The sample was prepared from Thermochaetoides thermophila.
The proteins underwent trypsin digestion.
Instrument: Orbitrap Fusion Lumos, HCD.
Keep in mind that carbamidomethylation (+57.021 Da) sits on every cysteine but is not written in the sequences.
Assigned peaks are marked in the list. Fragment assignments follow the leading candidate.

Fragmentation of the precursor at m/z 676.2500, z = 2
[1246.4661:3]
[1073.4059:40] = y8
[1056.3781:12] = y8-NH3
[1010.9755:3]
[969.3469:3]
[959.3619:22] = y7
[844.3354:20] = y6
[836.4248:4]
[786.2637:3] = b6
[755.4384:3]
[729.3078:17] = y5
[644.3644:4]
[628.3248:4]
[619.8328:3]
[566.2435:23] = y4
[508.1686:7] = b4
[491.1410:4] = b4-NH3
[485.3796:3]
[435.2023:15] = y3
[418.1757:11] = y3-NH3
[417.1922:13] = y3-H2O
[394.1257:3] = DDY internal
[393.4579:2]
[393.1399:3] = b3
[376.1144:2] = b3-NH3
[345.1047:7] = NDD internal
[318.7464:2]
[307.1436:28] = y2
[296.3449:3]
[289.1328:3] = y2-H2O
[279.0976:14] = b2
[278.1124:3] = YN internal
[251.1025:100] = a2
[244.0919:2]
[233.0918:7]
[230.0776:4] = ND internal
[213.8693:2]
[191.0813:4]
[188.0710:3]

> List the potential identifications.
DYNDDYMQCK - very strong, 99%

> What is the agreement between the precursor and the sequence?
Theoretical m/z = 676.2501, thus error = -0.2 ppm.

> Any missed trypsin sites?
None.